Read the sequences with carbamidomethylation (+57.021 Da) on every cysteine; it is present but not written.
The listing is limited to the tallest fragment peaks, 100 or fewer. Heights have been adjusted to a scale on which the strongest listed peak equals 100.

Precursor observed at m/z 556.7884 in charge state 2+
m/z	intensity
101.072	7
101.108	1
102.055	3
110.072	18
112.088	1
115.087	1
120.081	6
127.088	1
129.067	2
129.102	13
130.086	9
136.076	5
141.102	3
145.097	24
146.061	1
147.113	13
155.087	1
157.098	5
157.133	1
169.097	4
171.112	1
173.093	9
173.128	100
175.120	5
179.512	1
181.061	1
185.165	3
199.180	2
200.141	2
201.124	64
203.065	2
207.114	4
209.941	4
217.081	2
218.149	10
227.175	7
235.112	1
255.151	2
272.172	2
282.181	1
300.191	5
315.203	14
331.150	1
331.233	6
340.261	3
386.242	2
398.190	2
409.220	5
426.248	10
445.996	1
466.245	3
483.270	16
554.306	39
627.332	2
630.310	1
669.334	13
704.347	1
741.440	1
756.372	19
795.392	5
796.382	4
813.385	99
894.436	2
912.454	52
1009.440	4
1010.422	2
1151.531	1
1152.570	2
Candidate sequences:
#1 SLVGSDAGPGPR | 0.99
Chemical formula: C46H77N15O17; Mass error: +0.1 ppm; Matched intensity: 71%; Backbone bonds with an ion: 9 of 11; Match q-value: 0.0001; Protein match: Complement C1q tumor necrosis factor-related protein 4 (C1qtnf4, A6HN85); Location: 184-195; Taxon: Rattus norvegicus; Precursor neutral mass: 1111.562 Da; Order not shown by the fragments: S1-L2, P9-G10
Fragment ions: a2 = 173.128, y9 = 813.385, b2 = 201.124, y10 = 912.454, y6 = 554.306, y8 = 756.372, y5 = 483.270, y7 = 669.334, internal-VG-CO = 129.102, y4 = 426.248, internal-AG-CO = 101.072, y4-NH3 = 409.220, b3 = 300.191, internal-VG = 157.098, y1 = 175.120, y5-NH3 = 466.245, internal-AG = 129.067, y2 = 272.172, y10-H2O = 894.436, y9-H2O++ = 398.190, internal-SD = 203.065, immonium R-NH3 = 112.088, b3-H2O = 282.181, b7 = 630.310

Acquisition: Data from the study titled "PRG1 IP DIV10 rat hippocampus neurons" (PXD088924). Organism: Rattus norvegicus. Sample conditions: material: primary hippocampal neurons, immunoprecipitate; time: 10 days in vitro. The peptides come from proteins digested with trypsin. Note that the instrument was Q Exactive HF-X. Fragments with a clear isotope pattern were recalculated as singly charged ions.